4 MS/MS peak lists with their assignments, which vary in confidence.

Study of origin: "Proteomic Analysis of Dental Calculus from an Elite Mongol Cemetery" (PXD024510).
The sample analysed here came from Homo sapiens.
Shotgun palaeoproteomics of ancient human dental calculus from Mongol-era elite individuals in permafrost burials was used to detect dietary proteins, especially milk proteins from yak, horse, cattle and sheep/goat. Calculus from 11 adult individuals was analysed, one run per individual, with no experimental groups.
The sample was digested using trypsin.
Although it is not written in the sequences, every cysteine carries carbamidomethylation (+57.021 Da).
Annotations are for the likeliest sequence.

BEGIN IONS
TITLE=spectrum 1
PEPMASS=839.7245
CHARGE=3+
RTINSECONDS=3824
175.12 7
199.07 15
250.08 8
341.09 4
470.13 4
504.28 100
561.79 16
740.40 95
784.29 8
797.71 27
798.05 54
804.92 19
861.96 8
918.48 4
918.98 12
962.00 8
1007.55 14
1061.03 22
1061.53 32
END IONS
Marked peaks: no ion series assigned
Call: unidentified

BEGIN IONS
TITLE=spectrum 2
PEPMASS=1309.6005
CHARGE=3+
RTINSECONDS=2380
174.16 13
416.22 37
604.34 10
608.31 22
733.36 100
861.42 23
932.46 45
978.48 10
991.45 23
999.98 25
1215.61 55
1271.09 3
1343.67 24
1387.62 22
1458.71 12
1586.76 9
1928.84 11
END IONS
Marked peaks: no ion series assigned
Call: unidentified

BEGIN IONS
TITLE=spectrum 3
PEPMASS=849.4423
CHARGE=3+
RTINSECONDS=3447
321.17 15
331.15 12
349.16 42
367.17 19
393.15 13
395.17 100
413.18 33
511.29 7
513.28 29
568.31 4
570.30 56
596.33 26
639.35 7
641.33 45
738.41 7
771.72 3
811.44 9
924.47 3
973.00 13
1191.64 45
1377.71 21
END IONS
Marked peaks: no ion series assigned
Call: none found

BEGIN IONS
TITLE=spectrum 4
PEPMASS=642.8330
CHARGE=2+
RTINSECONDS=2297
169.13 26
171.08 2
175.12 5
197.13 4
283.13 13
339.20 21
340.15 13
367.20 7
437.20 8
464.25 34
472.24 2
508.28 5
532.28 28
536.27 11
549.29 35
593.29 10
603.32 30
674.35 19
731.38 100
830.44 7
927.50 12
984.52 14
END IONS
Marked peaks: no ion series assigned
Call: none found